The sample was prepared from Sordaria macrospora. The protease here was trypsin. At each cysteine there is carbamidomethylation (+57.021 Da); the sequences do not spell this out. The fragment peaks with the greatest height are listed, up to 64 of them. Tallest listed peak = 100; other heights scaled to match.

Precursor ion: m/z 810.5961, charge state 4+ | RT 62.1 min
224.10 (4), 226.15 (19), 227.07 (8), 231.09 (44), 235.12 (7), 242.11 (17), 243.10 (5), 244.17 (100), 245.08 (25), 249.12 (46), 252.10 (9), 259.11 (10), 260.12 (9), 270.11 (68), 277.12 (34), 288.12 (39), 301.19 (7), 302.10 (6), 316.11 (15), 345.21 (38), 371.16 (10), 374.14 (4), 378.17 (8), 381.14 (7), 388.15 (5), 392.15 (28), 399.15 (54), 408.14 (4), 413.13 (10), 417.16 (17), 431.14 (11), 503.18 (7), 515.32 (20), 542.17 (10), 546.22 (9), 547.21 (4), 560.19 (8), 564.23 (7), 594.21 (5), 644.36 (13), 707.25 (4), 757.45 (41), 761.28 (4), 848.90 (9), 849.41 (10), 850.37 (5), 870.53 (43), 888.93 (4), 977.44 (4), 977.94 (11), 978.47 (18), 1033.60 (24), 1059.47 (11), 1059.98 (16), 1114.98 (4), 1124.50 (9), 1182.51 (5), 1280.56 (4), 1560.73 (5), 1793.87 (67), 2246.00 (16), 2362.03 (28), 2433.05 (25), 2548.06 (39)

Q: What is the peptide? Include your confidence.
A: {"DATEFEDADEYCPHCDNHYILEAVTPK": "99%"}

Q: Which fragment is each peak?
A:
| m/z | ion |
|---|---|
| 226.15 | y2-H2O |
| 227.07 | internal ED-H2O |
| 235.12 | internal PH |
| 244.17 | y2 |
| 245.08 | internal ED |
| 249.12 | internal EF-CO |
| 259.11 | internal EF-H2O |
| 260.12 | a3 |
| 270.11 | b3-H2O |
| 277.12 | internal EF |
| 288.12 | b3 |
| 302.10 | internal DAD |
| 316.11 | internal EDA |
| 345.21 | y3 |
| 374.14 | internal FED-H2O |
| 378.17 | internal TEF |
| 392.15 | internal FED |
| 399.15 | b4-H2O |
| 408.14 | internal DEY |
| 417.16 | b4 |
| 431.14 | internal EDAD |
| 515.32 | y5 |
| 546.22 | b5-H2O |
| 564.23 | b5 |
| 644.36 | y6 |
| 757.45 | y7 |
| 761.28 | internal PHCDNH |
| 870.53 | y8 |
| 888.93 | y15-NH3^2 |
| 977.44 | y16^2 |
| 1033.60 | y9 |
| 1114.98 | y18-NH3^2 |
| 1793.87 | y15 |
| 2246.00 | y18 |

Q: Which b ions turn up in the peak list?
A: b3, b4 and b5.